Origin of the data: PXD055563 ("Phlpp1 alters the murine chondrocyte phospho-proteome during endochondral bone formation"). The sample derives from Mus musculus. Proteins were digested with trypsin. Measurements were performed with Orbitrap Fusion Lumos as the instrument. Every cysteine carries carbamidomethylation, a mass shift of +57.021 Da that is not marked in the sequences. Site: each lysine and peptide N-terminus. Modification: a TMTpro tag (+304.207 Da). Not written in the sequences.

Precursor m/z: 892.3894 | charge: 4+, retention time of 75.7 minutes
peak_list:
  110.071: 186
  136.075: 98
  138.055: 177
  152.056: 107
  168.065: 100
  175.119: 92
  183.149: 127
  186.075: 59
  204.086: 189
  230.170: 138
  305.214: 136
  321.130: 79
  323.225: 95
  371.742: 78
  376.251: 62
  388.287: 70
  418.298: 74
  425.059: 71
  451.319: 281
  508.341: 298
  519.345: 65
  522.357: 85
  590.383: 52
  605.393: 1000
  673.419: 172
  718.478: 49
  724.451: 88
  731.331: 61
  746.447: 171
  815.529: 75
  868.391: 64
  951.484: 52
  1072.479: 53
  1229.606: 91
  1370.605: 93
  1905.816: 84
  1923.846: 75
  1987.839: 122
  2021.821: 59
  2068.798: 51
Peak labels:
- y1 +K, 451.319
- y2 +G, 508.341
- y3 +P, 605.393
- y4 +L, 718.478
- y5 +P, 815.529
- b4, 746.447
- H immonium, 110.071
- Y immonium, 136.075
- tag ion, 305.214
Proposed peptide: GRLDSSEM(+15.99)DHSENEDYTMS(+79.97)S(+79.97)PLPGK
Confidence: outside chance
Also possible: GRLDSSEM(+15.99)DHS(+79.97)ENEDYTMSS(+79.97)PLPGK - outside chance; GRLDSSEM(+15.99)DHSENEDYT(+79.97)MSS(+79.97)PLPGK - outside chance; GRLDSS(+79.97)EM(+15.99)DHSENEDYTMSS(+79.97)PLPGK - outside chance
Measured neutral mass: 3565.528 Da